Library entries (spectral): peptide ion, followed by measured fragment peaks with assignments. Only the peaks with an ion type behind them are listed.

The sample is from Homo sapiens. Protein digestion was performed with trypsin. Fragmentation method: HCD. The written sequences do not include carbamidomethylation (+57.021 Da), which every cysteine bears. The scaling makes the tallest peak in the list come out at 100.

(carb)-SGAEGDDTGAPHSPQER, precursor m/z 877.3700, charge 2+
188.066 / 4 [b2]; 231.109 / 3 [a3]; 258.107 / 3 [internal-QE]; 259.103 / 12 [b3]; 345.140 / 3 [internal-DTGA]
388.145 / 6 [b4]; 417.124 / 3 [internal-EGDD]; 489.737 / 2 [y9 2+]; 529.271 / 47 [y4]; 540.264 / 18 [y10 2+]
597.777 / 11 [y11 2+]; 616.303 / 29 [y5]; 683.801 / 13 [y13 2+]; 739.317 / 3 [y14-H2O 2+]; 748.322 / 7 [y14 2+]
753.362 / 7 [y6]; 758.253 / 3 [b8-H2O]; 776.268 / 5 [b8]; 783.838 / 3 [y15 2+]; 812.351 / 15 [y16 2+]
815.276 / 8 [b9-H2O]; 832.400 / 3 [y7-H2O]; 833.292 / 3 [b9]; 850.414 / 100 [y7]; 868.367 / 14 [prec-H2O 2+]
868.859 / 52 [prec-NH3 2+]; 886.312 / 2 [b10-H2O]; 904.317 / 4 [b10]; 921.450 / 8 [y8]; 978.472 / 18 [y9]
1079.520 / 14 [y10]; 1138.439 / 8 [b12]; 1194.544 / 8 [y11]; 1225.466 / 9 [b13]; 1309.577 / 4 [y12]
1366.594 / 14 [y13]; 1495.642 / 5 [y14]
Posterior probability: 99%

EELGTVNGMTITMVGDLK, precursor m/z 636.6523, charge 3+
129.103 / 20 [y1-H2O]; 130.087 / 4 [y1-NH3]; 147.112 / 18 [y1]; 157.098 / 6 [internal-VG]; 171.113 / 3 [internal-LG]
172.072 / 3 [internal-NG]; 173.128 / 5 [internal-TV-CO]; 187.144 / 23 [internal-TI-CO]; 201.124 / 13 [internal-TV]; 205.100 / 4 [internal-MT-CO]
215.139 / 12 [internal-TI]; 231.097 / 16 [a2]; 233.096 / 9 [internal-MT]; 241.081 / 17 [b2-H2O]; 259.092 / 21 [b2]
260.197 / 38 [y2]; 272.125 / 9 [internal-VGD]; 272.161 / 3 [internal-LGT]; 354.169 / 12 [b3-H2O]; 372.179 / 5 [b3]
375.223 / 3 [y3]; 403.164 / 4 [internal-MVGD]; 432.246 / 30 [y4]; 512.236 / 9 [b5-H2O]; 531.315 / 46 [y5]
662.356 / 37 [y6]; 725.355 / 5 [b7-H2O]; 763.403 / 100 [y7]; 782.372 / 15 [b8-H2O]; 876.490 / 34 [y8]
977.534 / 32 [y9]; 1014.458 / 4 [b10-H2O]; 1147.579 / 4 [y11-H2O]
Posterior probability: 99%